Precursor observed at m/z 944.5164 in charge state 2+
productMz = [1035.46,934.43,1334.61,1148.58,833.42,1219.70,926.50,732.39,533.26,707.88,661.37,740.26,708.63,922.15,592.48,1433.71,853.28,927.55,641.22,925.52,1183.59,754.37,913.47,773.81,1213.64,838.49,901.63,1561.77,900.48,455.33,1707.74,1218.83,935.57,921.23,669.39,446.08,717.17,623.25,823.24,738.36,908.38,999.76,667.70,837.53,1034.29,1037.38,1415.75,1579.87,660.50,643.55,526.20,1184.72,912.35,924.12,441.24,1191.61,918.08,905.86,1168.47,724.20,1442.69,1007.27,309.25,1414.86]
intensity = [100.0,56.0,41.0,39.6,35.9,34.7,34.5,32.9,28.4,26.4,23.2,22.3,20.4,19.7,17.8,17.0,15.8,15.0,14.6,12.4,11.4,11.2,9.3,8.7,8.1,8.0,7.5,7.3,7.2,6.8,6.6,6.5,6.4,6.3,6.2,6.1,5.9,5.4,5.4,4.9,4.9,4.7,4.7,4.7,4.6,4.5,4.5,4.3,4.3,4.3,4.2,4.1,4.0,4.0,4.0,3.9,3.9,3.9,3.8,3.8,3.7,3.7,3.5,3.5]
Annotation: 309.25 y2 +QR[+6.0201], 446.08 y3 +H, 533.26 y4 +S, 661.37 y5 +Q, 732.39 y6 +A, 833.42 y7 +T, 934.43 y8 +T, 1035.46 y9 +T, 1148.58 y10 +I, 1219.70 y11 +A, 1334.61 y12 +D, 1433.71 y13 +V, 773.81 y14^2 +I, 838.49 y15^2 +E, 455.33 b4, 669.39 b6 +VD, 740.26 b7 +A, 853.28 b8 +I, 1442.69 b14, 1579.87 b15 +H, 1707.74 b16 +Q, 1415.75 y13-H2O, 1561.77 b15-H2O, 641.22 a6, 926.50 a9
Call: IVEIVDAITTTAQSHQR[+6.0201]
How sure: secure
Molecular formula: C74[13C]6H136N24O28
Error: +1.3 ppm
Matched intensity: 66%
Cleavages seen: 15 of 16

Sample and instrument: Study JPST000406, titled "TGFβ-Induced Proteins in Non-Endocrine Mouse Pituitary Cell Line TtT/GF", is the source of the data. The sample was prepared from Mus musculus. Sample conditions: strain: TtT/GF; material: cultured cells; silac mix: vehicle (light) and SB431542 TGFβ receptor I inhibitor (heavy); fraction: fraction 8. The digesting enzyme was trypsin. MS instrument: LTQ Orbitrap. Fragment masses are of low resolution, good to about 0.5 m/z.